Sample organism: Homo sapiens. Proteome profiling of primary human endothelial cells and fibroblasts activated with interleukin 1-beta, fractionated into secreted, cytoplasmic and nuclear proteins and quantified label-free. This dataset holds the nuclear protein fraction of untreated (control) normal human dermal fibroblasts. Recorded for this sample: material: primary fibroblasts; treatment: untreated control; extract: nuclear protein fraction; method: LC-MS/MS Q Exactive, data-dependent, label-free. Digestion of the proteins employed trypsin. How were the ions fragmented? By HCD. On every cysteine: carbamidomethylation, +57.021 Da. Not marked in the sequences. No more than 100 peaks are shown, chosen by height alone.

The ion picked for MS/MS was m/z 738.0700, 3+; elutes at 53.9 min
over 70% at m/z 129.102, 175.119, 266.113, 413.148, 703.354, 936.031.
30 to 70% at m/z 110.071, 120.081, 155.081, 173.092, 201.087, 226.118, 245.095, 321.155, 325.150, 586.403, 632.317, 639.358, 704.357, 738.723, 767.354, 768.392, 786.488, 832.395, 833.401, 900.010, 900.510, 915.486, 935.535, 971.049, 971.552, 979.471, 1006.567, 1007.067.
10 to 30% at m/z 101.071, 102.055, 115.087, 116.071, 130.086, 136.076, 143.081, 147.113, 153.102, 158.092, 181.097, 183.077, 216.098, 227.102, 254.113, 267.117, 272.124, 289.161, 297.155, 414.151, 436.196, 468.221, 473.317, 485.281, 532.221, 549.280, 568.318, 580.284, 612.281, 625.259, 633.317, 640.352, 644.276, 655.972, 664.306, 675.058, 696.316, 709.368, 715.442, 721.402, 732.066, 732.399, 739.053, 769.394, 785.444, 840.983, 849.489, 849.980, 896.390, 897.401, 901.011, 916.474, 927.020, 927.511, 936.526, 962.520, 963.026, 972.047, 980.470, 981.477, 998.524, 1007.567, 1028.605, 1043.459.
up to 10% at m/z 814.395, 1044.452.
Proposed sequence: EAAAATQKRQELEAELAKVR, probability 99%
Modified residues: none | Mass error: -4.1 ppm | Share of listed intensity explained: 40% | Taxon: Homo sapiens
Explained peaks:
101.071: immonium Q
102.055: a(1)
158.092: y(1)-NH3
173.092: a(2)
175.119: y(1)
183.077: b(2)-H2O
201.087: b(2)
254.113: b(3)-H2O
272.124: b(3)
325.150: b(4)-H2O
473.317: y(4)
586.403: y(5)
640.352: b(12)-H2O^2
715.442: y(6)
721.402: y(12)^2
732.066: parent-H2O^3
732.399: parent-H2O^3 M+1
785.444: y(13)^2
786.488: y(7)
840.983: y(14)-NH3^2
849.489: y(14)^2
900.010: y(15)^2
900.510: y(15)^2 M+1
901.011: y(15)^2 M+2
927.020: y(16)-NH3^2
927.511: b(9)
935.535: y(16)^2
936.031: y(16)^2 M+1
936.526: y(16)^2 M+2
962.520: y(17)-NH3^2
963.026: y(17)-NH3^2 M+1
971.049: y(17)^2
971.552: y(17)^2 M+1
972.047: y(17)^2 M+2
1006.567: y(18)^2
1007.067: y(18)^2 M+1
1007.567: y(18)^2 M+2
1028.605: y(9)